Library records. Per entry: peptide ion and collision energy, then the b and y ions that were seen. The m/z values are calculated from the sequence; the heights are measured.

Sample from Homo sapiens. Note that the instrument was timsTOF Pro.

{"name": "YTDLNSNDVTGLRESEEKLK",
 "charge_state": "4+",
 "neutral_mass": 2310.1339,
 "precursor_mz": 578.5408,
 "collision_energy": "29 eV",
 "ions": {"380.145": [53, "b3+"], "388.292": [84, "y3+"], "493.229": [81, "b4+"], "517.334": [91, "y4+"], "594.833": [99, "y10++"], "607.272": [43, "b5+"], "645.357": [40, "y11++"], "646.377": [59, "y5+"], "694.891": [80, "y12++"], "909.963": [100, "y16++"], "923.374": [82, "b8+"]}}

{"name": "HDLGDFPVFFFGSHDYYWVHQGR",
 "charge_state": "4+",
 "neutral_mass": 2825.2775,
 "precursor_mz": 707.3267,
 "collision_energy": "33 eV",
 "ions": {"253.093": [83, "b2+"], "360.199": [61, "y3+"], "497.258": [79, "y4+"], "514.745": [39, "b9++"], "538.226": [78, "b5+"], "596.326": [28, "y5+"], "685.294": [51, "b6+"], "690.325": [42, "b12++"], "724.329": [54, "y11++"], "752.839": [61, "y12++"], "782.406": [62, "y6+"], "826.374": [42, "y13++"], "881.415": [74, "b8+"], "899.908": [66, "y14++"], "945.469": [36, "y7+"], "973.442": [56, "y15++"], "1022.947": [66, "b17++"], "1022.976": [100, "y16++"], "1108.532": [40, "y8+"], "1651.740": [36, "y13+"]}}

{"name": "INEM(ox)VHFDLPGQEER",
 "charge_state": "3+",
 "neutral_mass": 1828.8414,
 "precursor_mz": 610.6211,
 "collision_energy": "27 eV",
 "ions": {"304.162": [27, "y2+"], "358.172": [80, "y6++"], "370.673": [64, "b6++"], "433.204": [24, "y3+"], "501.721": [34, "b8++"], "504.212": [35, "b4+"], "558.263": [90, "b9++"], "561.263": [45, "y4+"], "603.281": [24, "b5+"], "614.291": [90, "y10++"], "618.284": [5, "y5+"], "715.337": [100, "y6+"], "737.343": [49, "y12++"], "763.851": [25, "b13++"], "801.865": [37, "y13++"], "828.372": [59, "b14++"], "828.421": [40, "y7+"], "858.886": [64, "y14++"], "943.448": [21, "y8+"], "1002.435": [23, "b8+"], "1090.516": [28, "y9+"], "1115.519": [24, "b9+"], "1227.575": [33, "y10+"]}}

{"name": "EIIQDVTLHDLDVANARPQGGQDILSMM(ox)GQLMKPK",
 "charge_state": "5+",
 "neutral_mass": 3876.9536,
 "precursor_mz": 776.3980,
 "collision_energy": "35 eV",
 "ions": {"243.134": [43, "b2+"], "356.218": [96, "b3+"], "372.261": [100, "y3+"], "503.301": [57, "y4+"], "540.274": [77, "y9++"], "583.790": [63, "y10++"], "640.332": [69, "y11++"], "754.388": [42, "y13++"], "799.420": [21, "b7+"], "801.465": [58, "y7+"], "818.417": [49, "y14++"], "1065.053": [93, "b19++"], "1066.045": [71, "y19++"], "1079.541": [58, "y9+"], "1093.564": [8, "b20++"], "1166.573": [30, "y10+"], "1243.617": [32, "b23++"], "1279.657": [38, "y11+"]}}

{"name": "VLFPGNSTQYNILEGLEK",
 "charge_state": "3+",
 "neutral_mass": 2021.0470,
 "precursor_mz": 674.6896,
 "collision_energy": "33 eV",
 "ions": {"213.160": [27, "b2+"], "360.228": [15, "b3+"], "389.239": [42, "y3+"], "446.261": [35, "y4+"], "575.304": [5, "y5+"], "628.345": [22, "b6+"], "688.388": [100, "y6+"], "801.472": [27, "y7+"], "816.425": [18, "b8+"], "831.920": [74, "y15++"], "905.455": [11, "y16++"], "915.515": [22, "y8+"], "944.484": [16, "b9+"], "1078.578": [40, "y9+"], "1107.547": [29, "b10+"]}}

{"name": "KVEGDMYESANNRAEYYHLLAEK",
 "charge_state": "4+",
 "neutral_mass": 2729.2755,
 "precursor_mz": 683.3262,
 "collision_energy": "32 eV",
 "ions": {"276.155": [100, "y2+"], "347.193": [38, "y3+"], "355.713": [45, "y6++"], "460.277": [30, "y4+"], "529.262": [19, "b5+"], "555.742": [51, "b10++"], "573.361": [38, "y5+"], "660.302": [35, "b6+"], "710.420": [41, "y6+"], "747.836": [68, "b13++"], "810.910": [25, "y13++"], "823.365": [38, "b7+"], "846.429": [42, "y14++"], "847.876": [42, "b15++"], "873.483": [27, "y7+"], "889.945": [45, "y15++"], "929.407": [49, "b16++"], "954.466": [39, "y16++"], "1010.939": [19, "b17++"], "1035.998": [45, "y17++"], "1079.468": [30, "b18++"], "1236.626": [11, "y10+"]}}

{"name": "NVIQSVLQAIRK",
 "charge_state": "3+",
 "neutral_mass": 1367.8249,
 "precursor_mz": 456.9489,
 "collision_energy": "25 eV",
 "ions": {"364.742": [98, "y6++"], "416.298": [32, "y3+"], "457.793": [100, "y8++"], "487.335": [49, "y4+"], "542.293": [67, "b5+"], "578.364": [74, "y10++"], "615.394": [76, "y5+"], "728.478": [72, "y6+"], "827.546": [72, "y7+"], "914.578": [37, "y8+"]}}

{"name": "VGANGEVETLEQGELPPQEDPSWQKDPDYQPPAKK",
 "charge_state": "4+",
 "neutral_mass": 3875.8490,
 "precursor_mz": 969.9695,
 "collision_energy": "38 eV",
 "ions": {"522.280": [86, "y9++"], "528.241": [18, "b6+"], "540.350": [100, "y5+"], "627.310": [19, "b7+"], "643.841": [85, "y11++"], "668.409": [76, "y6+"], "756.352": [55, "b8+"], "831.472": [52, "y7+"], "857.400": [62, "b9+"], "950.465": [68, "y16++"], "970.484": [74, "b10+"], "1043.552": [21, "y9+"], "1099.527": [21, "b11+"], "1127.542": [71, "y19++"], "1176.069": [55, "y20++"], "1227.585": [42, "b12+"], "1232.611": [71, "y21++"], "1284.607": [49, "b13+"], "1325.643": [75, "y23++"], "1413.649": [8, "b14+"]}}

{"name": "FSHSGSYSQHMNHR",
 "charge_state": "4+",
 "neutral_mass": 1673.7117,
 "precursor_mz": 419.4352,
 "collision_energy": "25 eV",
 "ions": {"372.167": [71, "b3+"], "426.221": [69, "y3+"], "455.209": [75, "y7++"], "557.261": [100, "y4+"], "608.767": [70, "y10++"], "625.256": [94, "b11++"], "652.283": [63, "y11++"], "694.320": [74, "y5+"], "822.379": [35, "y6+"], "909.411": [79, "y7+"]}}

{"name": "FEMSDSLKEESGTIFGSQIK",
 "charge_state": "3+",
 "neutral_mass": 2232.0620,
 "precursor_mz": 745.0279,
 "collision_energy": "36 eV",
 "ions": {"260.197": [39, "y2+"], "277.118": [41, "b2+"], "408.159": [22, "b3+"], "475.287": [39, "y4+"], "519.285": [70, "y10++"], "532.309": [24, "y5+"], "534.239": [53, "b9++"], "679.377": [100, "y6+"], "697.250": [22, "b6+"], "712.375": [53, "y13++"], "792.461": [25, "y7+"], "810.334": [27, "b7+"], "812.433": [39, "y15++"], "851.387": [23, "b15++"], "869.947": [46, "y16++"], "893.509": [22, "y8+"], "913.463": [45, "y17++"], "923.414": [26, "b17++"], "950.531": [33, "y9+"], "978.983": [38, "y18++"], "1043.985": [42, "b19++"], "1067.471": [54, "b9+"], "1166.605": [19, "y11+"], "1196.514": [36, "b10+"]}}